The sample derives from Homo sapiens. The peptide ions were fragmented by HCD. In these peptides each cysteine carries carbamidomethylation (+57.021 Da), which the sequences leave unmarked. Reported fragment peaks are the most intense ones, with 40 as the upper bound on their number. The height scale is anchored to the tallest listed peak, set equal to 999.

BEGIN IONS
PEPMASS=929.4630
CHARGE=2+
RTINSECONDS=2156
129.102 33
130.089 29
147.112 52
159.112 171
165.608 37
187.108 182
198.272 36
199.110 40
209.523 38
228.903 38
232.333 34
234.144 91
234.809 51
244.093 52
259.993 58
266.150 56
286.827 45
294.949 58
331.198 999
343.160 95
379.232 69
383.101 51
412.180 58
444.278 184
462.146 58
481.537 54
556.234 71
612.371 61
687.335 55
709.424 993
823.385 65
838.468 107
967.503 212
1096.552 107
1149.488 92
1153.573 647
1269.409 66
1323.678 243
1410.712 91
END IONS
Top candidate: SVSSSSGLGEEEPPALPSK, 90%
Mods: none
Molecular formula: C78H128N20O32
Precursor error: +6.0 ppm
Share of listed intensity explained: 83%
Bonds covered: 13 of 18
From protein: Interleukin-17 receptor D (IL17RD, Q8NFM7)
Measured neutral mass: 1856.911 Da
Residues the ladder does not order: S1-V2, G7-L8, P14-A15
Peak annotations: y3 331.198 | y7 709.424 | y11 1153.573 | y13 1323.678 | y9 967.503 | y4 444.278 | b2 187.108 | a2 159.112 | y10 1096.552 | y8 838.468 | b4-H2O 343.160 | b12 1149.488 | y14 1410.712 | y2 234.144 | int PPAL 379.232 | y6 612.371 | int PPA 266.150 | b8-H2O 687.335 | y1 147.112 | y1-H2O 129.102